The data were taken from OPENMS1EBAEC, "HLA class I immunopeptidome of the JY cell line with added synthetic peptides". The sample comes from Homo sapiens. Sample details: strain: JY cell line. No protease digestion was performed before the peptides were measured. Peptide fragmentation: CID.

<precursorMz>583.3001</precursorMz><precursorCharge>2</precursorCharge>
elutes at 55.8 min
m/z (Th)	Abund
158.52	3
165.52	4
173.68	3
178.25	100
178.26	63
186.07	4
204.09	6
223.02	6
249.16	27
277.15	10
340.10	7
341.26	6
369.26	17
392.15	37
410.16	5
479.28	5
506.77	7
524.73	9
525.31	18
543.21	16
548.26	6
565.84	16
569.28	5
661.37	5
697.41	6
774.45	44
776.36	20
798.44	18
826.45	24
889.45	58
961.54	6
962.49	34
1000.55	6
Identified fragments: 889.45 y7; 774.45 b6; 392.15 y3; 249.16 a2; 776.36 y6; 277.15 b2; 1000.55 b8; 661.37 b5
Putative peptide: YLLDRLPEM(+15.99) (99%)
Mods: oxidation on M9; Formula: C52H84N12O16S; Calculated mass: 1164.5849 Da; Mass error: +0.6 ppm; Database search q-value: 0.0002; Species: Homo sapiens; Measured neutral mass: 1164.586 Da; Order not fixed by the main ion series: Y1-L2, D4-R5, P7-E8